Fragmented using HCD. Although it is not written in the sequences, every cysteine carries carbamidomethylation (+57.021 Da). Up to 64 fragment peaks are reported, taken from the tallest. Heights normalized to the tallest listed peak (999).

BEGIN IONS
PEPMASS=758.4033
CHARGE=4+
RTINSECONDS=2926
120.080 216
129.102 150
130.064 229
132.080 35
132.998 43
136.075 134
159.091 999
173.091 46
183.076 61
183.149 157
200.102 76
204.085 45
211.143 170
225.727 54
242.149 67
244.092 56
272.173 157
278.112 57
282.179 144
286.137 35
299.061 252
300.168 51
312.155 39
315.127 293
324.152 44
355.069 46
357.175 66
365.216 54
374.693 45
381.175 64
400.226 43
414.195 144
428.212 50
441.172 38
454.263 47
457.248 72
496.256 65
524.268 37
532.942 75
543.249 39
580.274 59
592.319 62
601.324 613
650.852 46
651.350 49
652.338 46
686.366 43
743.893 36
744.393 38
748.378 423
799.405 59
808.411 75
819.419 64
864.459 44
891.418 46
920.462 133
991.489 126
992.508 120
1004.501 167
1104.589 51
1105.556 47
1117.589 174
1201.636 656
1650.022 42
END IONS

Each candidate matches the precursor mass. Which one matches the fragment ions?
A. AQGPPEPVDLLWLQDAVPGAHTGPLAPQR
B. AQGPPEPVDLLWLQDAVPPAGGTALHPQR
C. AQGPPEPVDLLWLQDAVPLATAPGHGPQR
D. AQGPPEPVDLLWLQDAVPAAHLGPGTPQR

AQGPPEPVDLLWLQDAVPLATAPGHGPQR, labeled C. Ion matches (b and y): 14 for A, 14 for B, 20 for C and 14 for D.

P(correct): 99%
Assignments: [(159.091, "imm(W)"), (173.091, "int(AT)"), (183.076, "b(2)-NH3"), (183.149, "int(PL-CO)"), (200.102, "b(2)"), (211.143, "int(PL)"), (242.149, "int(LQ)"), (244.092, "int(QD)"), (272.173, "int(LW-CO)"), (282.179, "int(PLA)"), (286.137, "int(DAV)"), (300.168, "int(LW)"), (312.155, "int(PVD)"), (315.127, "int(QDA)"), (324.152, "int(PPE)"), (357.175, "int(LQD)"), (374.693, "y(7)²⁺"), (381.175, "int(GPPE)"), (400.226, "y(3)"), (414.195, "int(QDAV)"), (428.212, "int(LQDA)"), (454.263, "int(PLATA)"), (457.248, "y(4)"), (496.256, "y(10)²⁺"), (543.249, "int(WLQD)"), (580.274, "b(6)"), (592.319, "y(12)-H2O²⁺"), (601.324, "y(12)²⁺"), (650.852, "y(13)²⁺"), (651.350, "y(13)²⁺ 13C"), (686.366, "y(14)²⁺"), (743.893, "y(15)²⁺"), (744.393, "y(15)²⁺ 13C"), (748.378, "y(7)"), (799.405, "y(16)-NH3²⁺"), (819.419, "y(8)"), (864.459, "y(17)²⁺"), (891.418, "b(9)"), (920.462, "y(9)"), (991.489, "y(10)"), (1004.501, "b(10)"), (1104.589, "y(11)"), (1117.589, "b(11)"), (1201.636, "y(12)")]